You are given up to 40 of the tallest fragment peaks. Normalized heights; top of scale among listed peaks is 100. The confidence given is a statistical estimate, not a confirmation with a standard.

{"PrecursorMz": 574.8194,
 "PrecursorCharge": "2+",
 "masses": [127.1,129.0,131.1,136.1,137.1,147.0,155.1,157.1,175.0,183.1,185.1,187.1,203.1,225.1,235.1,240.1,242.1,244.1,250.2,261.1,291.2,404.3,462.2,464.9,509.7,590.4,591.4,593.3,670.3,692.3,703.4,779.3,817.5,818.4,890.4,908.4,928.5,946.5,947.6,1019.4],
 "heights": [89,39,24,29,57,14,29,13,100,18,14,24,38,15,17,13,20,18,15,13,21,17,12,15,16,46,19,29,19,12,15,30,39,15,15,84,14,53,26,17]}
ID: AMENIGELK(+8)K(+8)
Posterior probability: 99%
Alternatives: none
Molecular formula: C36[13C]12H85N9[15N]4O16S; Monoisotopic mass: 1147.6242 Da; Precursor error: +0.0 ppm; From protein: Probable ATP-dependent RNA helicase DDX46 (DDX46, Q7L014); Position in protein: 178-187; Precursor neutral mass: 1147.624 Da; Residues whose order the peaks leave open: A1-M2, G6-E7
Peak annotations: 175.0 (a2+) | 137.1 (y1-H2O+) | 946.5 (y8+) | 590.4 (y5+) | 817.5 (y7+) | 203.1 (b2+) | 155.1 (y1+) | 947.6 (y8+ iso1) | 291.2 (y2+) | 591.4 (y5+ iso1) | 404.3 (y3+) | 703.4 (y6+) | 818.4 (y7+ iso1) | 464.9 (y8-H2O++) | 185.1 (b2-H2O+) | 928.5 (y8-H2O+)

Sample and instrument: Taxon: Homo sapiens. Run on Orbitrap Fusion. Fragments were measured at unit resolution, so match them within 0.5 m/z.